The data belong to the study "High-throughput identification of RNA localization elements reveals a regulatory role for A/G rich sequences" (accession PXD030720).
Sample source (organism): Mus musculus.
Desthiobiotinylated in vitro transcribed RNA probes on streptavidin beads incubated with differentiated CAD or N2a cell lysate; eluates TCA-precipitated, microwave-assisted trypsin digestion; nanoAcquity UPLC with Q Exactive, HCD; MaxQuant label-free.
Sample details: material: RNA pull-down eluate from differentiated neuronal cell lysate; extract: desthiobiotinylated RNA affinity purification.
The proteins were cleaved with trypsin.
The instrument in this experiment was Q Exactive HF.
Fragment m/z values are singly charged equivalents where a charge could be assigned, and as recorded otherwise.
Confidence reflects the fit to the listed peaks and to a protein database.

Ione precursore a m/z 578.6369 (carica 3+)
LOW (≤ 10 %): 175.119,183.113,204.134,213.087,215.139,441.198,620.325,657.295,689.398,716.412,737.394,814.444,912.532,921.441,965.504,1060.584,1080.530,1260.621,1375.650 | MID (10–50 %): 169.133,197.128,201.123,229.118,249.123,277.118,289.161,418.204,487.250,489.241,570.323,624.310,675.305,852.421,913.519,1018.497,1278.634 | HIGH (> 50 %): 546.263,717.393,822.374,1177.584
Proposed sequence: KIQQAFPVFEGAEGGR (99%)
Mods: none
Elemental formula: C78H120N22O23
Intensity explained: 46%
Backbone bonds with an ion: 9 of 15
Order taken from the database: K1-F6
What each peak is:
546.263	y6
822.374	y8
675.305	y7
289.161	y3
418.204	y4
169.133	internal-PV-CO
1018.497	y10
249.123	internal-FE-CO
489.241	y5
277.118	internal-FE
197.128	internal-PV
716.412	b6
921.441	y9
657.295	y7-H2O
175.119	y1
912.532	b8